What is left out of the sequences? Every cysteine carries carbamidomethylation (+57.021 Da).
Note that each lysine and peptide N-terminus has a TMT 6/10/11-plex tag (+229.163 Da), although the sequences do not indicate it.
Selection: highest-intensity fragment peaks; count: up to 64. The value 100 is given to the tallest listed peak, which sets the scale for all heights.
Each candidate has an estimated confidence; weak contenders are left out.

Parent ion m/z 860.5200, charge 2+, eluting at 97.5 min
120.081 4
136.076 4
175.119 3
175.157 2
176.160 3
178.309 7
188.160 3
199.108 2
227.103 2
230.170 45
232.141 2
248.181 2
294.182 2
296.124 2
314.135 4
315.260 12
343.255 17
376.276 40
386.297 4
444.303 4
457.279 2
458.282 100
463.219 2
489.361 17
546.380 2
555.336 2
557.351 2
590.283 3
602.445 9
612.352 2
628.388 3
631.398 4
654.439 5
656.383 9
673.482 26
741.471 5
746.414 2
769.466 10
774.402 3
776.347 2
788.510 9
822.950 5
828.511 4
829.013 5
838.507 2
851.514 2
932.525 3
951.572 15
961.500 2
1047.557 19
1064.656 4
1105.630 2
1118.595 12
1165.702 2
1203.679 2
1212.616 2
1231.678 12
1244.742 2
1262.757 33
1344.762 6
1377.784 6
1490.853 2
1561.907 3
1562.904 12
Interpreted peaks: 376.276 is y1 +K; 489.361 is y2 +I; 602.445 is y3 +L; 673.482 is y4 +A; 788.510 is y5 +D; 951.572 is y6 +Y; 1064.656 is y7 +I; 1165.702 is y8 +T; 1262.757 is y9 +P; 1377.784 is y10 +D; 343.255 is b1 +L; 458.282 is b2 +D; 555.336 is b3 +P; 656.383 is b4 +T; 769.466 is b5 +I; 932.525 is b6 +Y; 1047.557 is b7 +D; 1118.595 is b8 +A; 1231.678 is b9 +L; 1344.762 is b10 +I; 1244.742 is y9-H2O; 315.260 is a1; 628.388 is a4; 741.471 is a5; 1203.679 is a9; 851.514 is precursor-H2O 2+; 199.108 is internal-PT; 296.124 is internal-DPT-H2O; 314.135 is internal-DPT; 463.219 is internal-IYDA; 590.283 is internal-PTIYD; 136.076 is immonium Y; 230.170 is whole tag
Call: LDPTIYDALIK (99%)
PTMs: only the fixed ones
Molecular formula: C75[13C]8H136N14[15N]2O22
Calculated mass: 1719.0224 Da
Explained intensity: 81%
Bond coverage: 10 of 10
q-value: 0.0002
Observed mass: 1719.025 Da
Residues the ladder does not order: none

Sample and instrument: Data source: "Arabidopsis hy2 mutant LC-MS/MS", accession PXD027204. The sample was sourced from Arabidopsis thaliana. The sample: strain: Col-4; material: seedlings; genotype: wild type; medium: half-strength Murashige and Skoog, 1% sucrose, agar; fraction: 5. Digestion: trypsin. The instrument in this experiment was Orbitrap Fusion Lumos; ions were fragmented by HCD.